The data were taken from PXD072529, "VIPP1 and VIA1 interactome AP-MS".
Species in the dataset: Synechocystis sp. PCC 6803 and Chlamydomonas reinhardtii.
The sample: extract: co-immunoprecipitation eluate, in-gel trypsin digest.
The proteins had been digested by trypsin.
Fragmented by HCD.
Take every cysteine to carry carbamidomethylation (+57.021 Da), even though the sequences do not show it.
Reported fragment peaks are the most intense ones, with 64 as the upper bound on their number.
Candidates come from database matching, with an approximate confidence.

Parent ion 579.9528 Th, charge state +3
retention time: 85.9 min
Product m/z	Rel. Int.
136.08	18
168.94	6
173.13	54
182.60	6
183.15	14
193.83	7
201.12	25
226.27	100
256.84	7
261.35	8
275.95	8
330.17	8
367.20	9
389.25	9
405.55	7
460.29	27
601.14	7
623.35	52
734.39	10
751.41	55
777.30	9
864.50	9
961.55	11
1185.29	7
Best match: SLETCADPLQYATLR - 99%
Modified residues: only the fixed ones; Formula: C74H120N20O26S; Mass error: -2.2 ppm; Explained intensity: 62%; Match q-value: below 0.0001; From protein: isoleucine--tRNA ligase (CHLRE_16g651750v5, A8J9F3); Neutral mass: 1736.837 Da; Residues the ladder does not order: S1-L2, T4-D7, T13-R15
Interpreted peaks:
y6	751.41
a2	173.13
y5	623.35
y4	460.29
b2	201.12
Y immonium	136.08
y8	961.55
y6-NH3	734.39
y7	864.50
b7	777.30
y6-H2O^2+	367.20
y3	389.25
b3	330.17